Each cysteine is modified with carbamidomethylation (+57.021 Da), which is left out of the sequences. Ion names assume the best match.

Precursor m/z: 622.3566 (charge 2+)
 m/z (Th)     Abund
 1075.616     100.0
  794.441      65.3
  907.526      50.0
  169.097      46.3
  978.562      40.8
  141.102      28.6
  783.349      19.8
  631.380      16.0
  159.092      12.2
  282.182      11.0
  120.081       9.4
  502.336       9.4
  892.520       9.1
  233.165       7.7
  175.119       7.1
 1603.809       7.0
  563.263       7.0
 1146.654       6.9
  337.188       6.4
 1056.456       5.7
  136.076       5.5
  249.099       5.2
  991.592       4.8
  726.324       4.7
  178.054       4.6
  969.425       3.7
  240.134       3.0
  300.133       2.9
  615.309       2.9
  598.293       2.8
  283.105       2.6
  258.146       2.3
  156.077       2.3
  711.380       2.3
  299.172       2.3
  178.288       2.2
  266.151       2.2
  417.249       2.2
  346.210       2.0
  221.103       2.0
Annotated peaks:
- 1075.616: y9
- 794.441: y6
- 907.526: y7
- 169.097: b2
- 978.562: y8
- 141.102: a2
- 631.380: y5
- 282.182: PAI internal
- 502.336: y4
- 175.119: y1
- 1146.654: y10
- 337.188: b4
- 136.076: imm(Y)
- 240.134: APA internal
- 266.151: b3
Assignment: PAPAIYETLIR - high, 99%
Modifications: none | Calculated mass: 1242.6972 Da | Backbone bonds with an ion: 8 of 10

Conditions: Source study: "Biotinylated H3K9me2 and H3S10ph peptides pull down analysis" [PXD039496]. Sampled organism(s): Mus musculus. Mouse spermatogonial stem cells were differentiated in vitro for 48 h by co-culture with testicular somatic cells, and lysates were used for pull-down with biotinylated histone H3 peptides. Unmodified H3, H3K9me2 and H3S10ph peptide baits (three replicates each) were compared to identify modification-specific binding proteins. Experimental condition: strain: EGFP-SSC cell line; material: spermatogonial stem cell lysate; time: 48 h differentiation co-culture; extract: biotin-streptavidin peptide pull-down, on-bead digest. Protein cleavage by trypsin. Note that the instrument was Orbitrap Fusion Lumos. Where isotope peaks gave a fragment's charge, it was converted to its singly charged m/z.